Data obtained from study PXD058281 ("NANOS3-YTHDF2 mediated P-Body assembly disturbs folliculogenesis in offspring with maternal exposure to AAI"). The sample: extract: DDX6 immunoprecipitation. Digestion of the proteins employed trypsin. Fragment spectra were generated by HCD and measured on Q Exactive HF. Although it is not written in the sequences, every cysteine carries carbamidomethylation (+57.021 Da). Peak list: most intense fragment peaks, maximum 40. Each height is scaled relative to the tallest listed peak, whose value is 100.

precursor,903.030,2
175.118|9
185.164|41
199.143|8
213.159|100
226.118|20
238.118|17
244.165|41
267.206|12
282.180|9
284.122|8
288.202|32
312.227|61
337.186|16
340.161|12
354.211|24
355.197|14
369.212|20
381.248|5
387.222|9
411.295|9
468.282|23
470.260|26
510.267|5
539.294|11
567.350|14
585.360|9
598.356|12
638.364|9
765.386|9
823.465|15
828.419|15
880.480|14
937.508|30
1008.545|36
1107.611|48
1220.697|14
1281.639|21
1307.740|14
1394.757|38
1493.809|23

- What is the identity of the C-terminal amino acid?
  Lysine, i.e. K.

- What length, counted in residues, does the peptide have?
  18 residues long.

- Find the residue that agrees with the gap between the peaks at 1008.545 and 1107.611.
  The distance between the peaks is 99.066, which fits the residue mass of valine (V), 99.068.

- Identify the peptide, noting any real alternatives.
  VLVVSSIVAGGPQKPEPK (very strong, 99%)

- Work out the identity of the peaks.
  b2	213.159
b3	312.227
y11	1107.611
a2	185.164
y2	244.165
y14	1394.757
y10	1008.545
y9	937.508
y4	470.260
int PQK	354.211
int PQ	226.118
y7	823.465
y13	1307.740
y3-H2O	355.197
b6-H2O	567.350
y12	1220.697
y8	880.480
int GGPQ	340.161
y5	598.356
b6	585.360
int VSSI	387.222
b4	411.295
int VV	199.143

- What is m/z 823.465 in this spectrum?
  The peak at m/z 823.465 belongs to y7, i.e. the last 7 residues (PQKPEPK), charge 1+.

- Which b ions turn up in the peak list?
  b2, b3, b4 and b6.

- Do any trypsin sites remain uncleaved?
  Missed sites: 0.

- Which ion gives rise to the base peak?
  At m/z 213.159: b2, corresponding to the first 2 residues (VL), charge 1+.